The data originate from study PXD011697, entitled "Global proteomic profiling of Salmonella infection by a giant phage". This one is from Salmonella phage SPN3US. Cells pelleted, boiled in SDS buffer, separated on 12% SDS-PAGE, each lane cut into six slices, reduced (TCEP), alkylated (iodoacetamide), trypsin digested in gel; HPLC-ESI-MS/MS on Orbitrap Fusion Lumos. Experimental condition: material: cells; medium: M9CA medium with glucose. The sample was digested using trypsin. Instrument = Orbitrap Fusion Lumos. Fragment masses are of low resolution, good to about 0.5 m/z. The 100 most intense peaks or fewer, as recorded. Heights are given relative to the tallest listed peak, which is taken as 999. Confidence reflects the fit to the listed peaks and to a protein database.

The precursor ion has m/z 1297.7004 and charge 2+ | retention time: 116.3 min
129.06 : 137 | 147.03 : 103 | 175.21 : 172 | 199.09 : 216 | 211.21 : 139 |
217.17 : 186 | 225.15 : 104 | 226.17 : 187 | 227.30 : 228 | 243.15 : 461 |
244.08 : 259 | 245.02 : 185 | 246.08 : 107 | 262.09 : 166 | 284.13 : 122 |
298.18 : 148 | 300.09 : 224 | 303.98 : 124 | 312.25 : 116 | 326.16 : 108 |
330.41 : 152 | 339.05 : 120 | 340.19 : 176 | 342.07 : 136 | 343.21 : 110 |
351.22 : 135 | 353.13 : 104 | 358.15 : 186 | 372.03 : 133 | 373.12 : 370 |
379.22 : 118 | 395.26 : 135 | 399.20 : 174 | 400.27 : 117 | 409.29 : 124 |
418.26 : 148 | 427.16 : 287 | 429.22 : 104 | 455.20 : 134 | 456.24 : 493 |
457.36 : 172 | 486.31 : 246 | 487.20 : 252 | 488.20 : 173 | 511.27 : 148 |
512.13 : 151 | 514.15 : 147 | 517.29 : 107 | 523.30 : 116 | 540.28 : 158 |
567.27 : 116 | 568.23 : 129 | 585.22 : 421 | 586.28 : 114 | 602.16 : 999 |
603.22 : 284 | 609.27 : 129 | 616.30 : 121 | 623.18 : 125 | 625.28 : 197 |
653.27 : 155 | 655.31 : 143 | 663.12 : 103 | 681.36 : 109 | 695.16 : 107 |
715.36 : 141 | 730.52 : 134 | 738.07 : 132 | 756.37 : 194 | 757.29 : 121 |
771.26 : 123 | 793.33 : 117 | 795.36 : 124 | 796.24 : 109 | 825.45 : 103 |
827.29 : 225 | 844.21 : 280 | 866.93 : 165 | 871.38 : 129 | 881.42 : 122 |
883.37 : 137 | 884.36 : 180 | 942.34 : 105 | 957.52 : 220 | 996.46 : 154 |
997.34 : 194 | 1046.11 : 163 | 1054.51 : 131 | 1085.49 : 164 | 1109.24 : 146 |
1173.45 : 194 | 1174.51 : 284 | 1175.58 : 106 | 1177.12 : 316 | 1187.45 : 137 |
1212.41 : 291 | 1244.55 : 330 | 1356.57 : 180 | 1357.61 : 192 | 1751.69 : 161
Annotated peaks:
- y1 +K, 147.03
- y3 +KP, 372.03
- y4 +N, 486.31
- y5 +V, 585.22
- y8 +DEL, 942.34
- y12, 1356.57
- y21++, 1177.12
- b2 +LE, 243.15
- b3 +P, 340.19
- b4 +F, 487.20
- b7 +QND, 844.21
- b9 +PL, 1054.51
- y1-H2O, 129.06
- y2-H2O, 226.17
- y5-H2O, 567.27
- y5-NH3, 568.23
- y6-NH3, 681.36
- b2-H2O, 225.15
- a3, 312.25
- b7-NH3 or y7, 827.29
- y5 M+1, 586.28
- y12 M+1, 1357.61
Best match: LEPFQNDPLAIGIMLDELVNKPK, 0.98
Monoisotopic mass: 2593.3826 Da | Precursor mass error: +1.4 ppm | Bonds covered: 11 of 22 | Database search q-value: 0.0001 | Protein: Uncharacterized protein (SPN3US_0080, G5DEH3) | Residues: 73-95 | Species: Salmonella phage